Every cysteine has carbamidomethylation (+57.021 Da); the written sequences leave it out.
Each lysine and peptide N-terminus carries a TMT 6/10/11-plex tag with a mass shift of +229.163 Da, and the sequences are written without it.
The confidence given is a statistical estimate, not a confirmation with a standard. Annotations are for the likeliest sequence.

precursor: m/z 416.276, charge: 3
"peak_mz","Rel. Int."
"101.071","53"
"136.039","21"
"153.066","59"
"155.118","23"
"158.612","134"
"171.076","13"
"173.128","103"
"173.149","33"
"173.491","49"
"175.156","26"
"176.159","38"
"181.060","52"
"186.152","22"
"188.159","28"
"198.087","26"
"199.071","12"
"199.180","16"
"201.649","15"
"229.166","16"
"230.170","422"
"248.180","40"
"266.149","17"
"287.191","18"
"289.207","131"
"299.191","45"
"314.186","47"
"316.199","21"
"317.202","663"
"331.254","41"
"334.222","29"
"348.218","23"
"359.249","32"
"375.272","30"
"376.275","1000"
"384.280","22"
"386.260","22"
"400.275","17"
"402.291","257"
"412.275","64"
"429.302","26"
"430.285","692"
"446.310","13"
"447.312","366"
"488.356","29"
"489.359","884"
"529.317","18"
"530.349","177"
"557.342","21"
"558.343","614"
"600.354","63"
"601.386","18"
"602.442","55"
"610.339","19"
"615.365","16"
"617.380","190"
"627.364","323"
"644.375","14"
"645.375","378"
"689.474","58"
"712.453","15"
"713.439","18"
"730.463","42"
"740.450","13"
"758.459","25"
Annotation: y1 376.275, y2 489.359, y3 602.442, y4 689.474, b1 317.202, b2 430.285, b3 558.343, b4 645.375, b5 758.459, y1-NH3 359.249, b2-H2O 412.275, b4-H2O 627.364, b5-H2O 740.450, a1 289.207, a2 402.291, a3 530.349, a4 617.380, a5 730.463, immonium Q 101.071, cleaved tag 230.170
Peptide call: SLQSLLK
Confidence in the match: 0.90
PTMs: only the fixed ones; Molecular formula: C51[13C]8H105N11[15N]2O15; Monoisotopic mass: 1245.8062 Da; Intensity explained: 78%; Backbone bonds with an ion: 6 of 6; Residues the ladder does not order: none

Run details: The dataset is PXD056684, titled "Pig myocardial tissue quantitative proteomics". The biological material was derived from Sus scrofa domesticus. Recorded for this sample: strain: Large White; material: myocardial tissue. The proteins underwent trypsin digestion. Spectra from Orbitrap Fusion, fragmentation method HCD.